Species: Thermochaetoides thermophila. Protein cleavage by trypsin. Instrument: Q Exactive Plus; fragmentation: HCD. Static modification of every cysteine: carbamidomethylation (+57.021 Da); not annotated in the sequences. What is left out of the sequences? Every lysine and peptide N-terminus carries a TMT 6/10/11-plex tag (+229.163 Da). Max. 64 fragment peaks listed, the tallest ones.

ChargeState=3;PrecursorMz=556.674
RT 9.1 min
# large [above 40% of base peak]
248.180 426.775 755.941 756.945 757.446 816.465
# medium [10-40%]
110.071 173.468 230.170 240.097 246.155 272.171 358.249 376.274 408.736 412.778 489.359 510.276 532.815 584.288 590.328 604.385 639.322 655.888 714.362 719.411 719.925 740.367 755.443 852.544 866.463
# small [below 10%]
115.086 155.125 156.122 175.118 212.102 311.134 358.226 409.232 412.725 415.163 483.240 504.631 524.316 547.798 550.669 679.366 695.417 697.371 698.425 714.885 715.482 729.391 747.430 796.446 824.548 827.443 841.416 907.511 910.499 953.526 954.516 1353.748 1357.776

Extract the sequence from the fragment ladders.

Precursor (3+) at m/z 556.674: neutral mass 1667.000 Da.

y ladder, starting at 19.018 for water plus a proton, read from the C-terminus:
y1 376.274: +357.256 = K(+229.16)
y2 489.359: +113.085 = L/I
y3 604.385: +115.026 = D
y4 719.411: +115.026 = D
y5 816.465: +97.054 = P
y6 953.526: +137.061 = H
Intact peptide (MH+) less the final y ion: 714.48 = a gap, perhaps K(+229.16) + Q, after taking off the terminal +229.16

Reading from the N-terminal end, the b series starts at a proton (1.007):
b1 358.226: +357.219 = Q with the terminal +229.16
b2 715.482: +357.256 = K(+229.16)
b3 852.544: +137.062 = H

The matched peptide is QKHPDDLK, calculated mass 1666.997 Da. The steps do not tell L from I, so the letters chosen there are not shown by the ladders.

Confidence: 0.99
Fragment assignments:
mz,ion
110.07,imm(H)
230.17,intact tag
358.23,b1
358.25,b2^2+
376.27,y1
408.74,y5^2+
426.78,b3^2+
489.36,y2
532.82,b5^2+
550.67,precursor-H2O^3+
590.33,b6^2+
604.39,y3
655.89,y7^2+
715.48,b2
719.41,y4
816.47,y5
824.55,a3
852.54,b3
953.53,y6